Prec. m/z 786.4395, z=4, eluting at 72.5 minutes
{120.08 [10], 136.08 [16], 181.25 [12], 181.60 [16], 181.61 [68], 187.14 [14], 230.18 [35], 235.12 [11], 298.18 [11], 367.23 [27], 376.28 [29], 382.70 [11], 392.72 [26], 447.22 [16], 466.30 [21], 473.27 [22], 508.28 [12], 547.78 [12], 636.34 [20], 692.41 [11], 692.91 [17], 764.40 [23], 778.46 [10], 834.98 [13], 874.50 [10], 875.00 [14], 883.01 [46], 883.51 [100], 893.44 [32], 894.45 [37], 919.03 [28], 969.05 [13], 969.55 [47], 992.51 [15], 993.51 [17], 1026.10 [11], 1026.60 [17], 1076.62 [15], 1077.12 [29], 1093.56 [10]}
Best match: [TMT6plex]-MFQQEVTITAPNGLHTRPAAQFVK[TMT6plex], highly likely
Modified residues: a TMT 6/10/11-plex tag on the N-terminus and a TMT 6/10/11-plex tag on K24; Formula: C136[13C]8H230N36[15N]2O38S; Mass error: +4.0 ppm; Cleavages seen: 10 of 23; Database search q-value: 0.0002; Protein match: Phosphocarrier protein HPr (ptsH, P0AA06); Taxon: Escherichia coli
Annotated peaks: immonium F at 120.08; y1 at 376.28; b2 at 508.28; b3 at 636.34; y10^2 at 692.41; y10^2 13C at 692.91; b4 at 764.40; y14-NH3^2 at 874.50; y14-NH3^2 13C at 875.00; y14^2 at 883.01; b5 at 893.44; y16^2 at 969.05; b6 at 992.51; b6 13C at 993.51; b7 at 1093.56

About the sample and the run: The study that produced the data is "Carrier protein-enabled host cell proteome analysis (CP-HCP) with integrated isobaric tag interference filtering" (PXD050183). Organism of origin: Escherichia coli. Experimental condition: strain: DH5-alpha; material: cell lysate digest; medium: LB broth. The peptides result from digestion with trypsin. Recorded with HCD fragmentation (instrument: Orbitrap Fusion).